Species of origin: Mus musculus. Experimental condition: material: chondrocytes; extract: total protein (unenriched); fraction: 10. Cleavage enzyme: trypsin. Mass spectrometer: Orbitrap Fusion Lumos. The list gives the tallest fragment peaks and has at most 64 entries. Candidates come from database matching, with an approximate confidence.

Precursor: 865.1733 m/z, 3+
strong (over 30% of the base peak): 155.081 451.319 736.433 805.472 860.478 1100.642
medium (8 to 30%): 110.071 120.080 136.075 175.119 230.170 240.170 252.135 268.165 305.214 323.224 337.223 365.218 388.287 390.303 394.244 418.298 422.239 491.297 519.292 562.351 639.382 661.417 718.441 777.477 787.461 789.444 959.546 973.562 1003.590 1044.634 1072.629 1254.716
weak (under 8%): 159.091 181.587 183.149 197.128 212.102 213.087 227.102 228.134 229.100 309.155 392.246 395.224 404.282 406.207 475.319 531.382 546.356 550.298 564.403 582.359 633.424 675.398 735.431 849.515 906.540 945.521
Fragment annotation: 451.32 -> y1+ +K[TMTpro] | 582.36 -> y2+ +M | 639.38 -> y3+ +G | 736.43 -> y4+ +P | 849.52 -> y5+ +L | 906.54 -> y6+ +G | 1003.59 -> y7+ +P | 1100.64 -> y8+ +P | 1254.72 -> y10+ +PG | 418.30 -> b1+ +[TMTpro]-L | 475.32 -> b2+ +G | 562.35 -> b3+ +S | 661.42 -> b4+ +V | 718.44 -> b5+ +G | 805.47 -> b6+ +S | 959.55 -> b8+ +PG | 1072.63 -> b9+ +L | 787.46 -> b6-H2O+ | 390.30 -> a1+ | 633.42 -> a4+ | 777.48 -> a6+ | 1044.63 -> a9+ | 155.08 -> PG internal | 252.14 -> PGP internal | 268.17 -> PGL internal | 309.16 -> GPPG internal | 365.22 -> PGLP internal | 406.21 -> PGPPG internal | 422.24 -> PGLPG internal | 519.29 -> PGLPGP internal | 305.21 -> whole tag
Matches:
- [TMTpro]-LGSVGSPGLPGLPGPPGLPGMK[TMTpro]: 0.99
Modifications: a TMTpro tag on the N-terminus and a TMTpro tag on K22 | Monoisotopic mass: 2592.4959 Da | Precursor mass error: +0.9 ppm | Intensity explained: 67% | Backbone bonds with an ion: 17 of 21 | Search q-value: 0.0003 | From protein: Collagen alpha-1(IX) chain (Col9a1, Q05722) | Species: Mus musculus | Observed mass: 2592.498 Da | Residues whose order the peaks leave open: P7-G8, P10-L12, P13-G14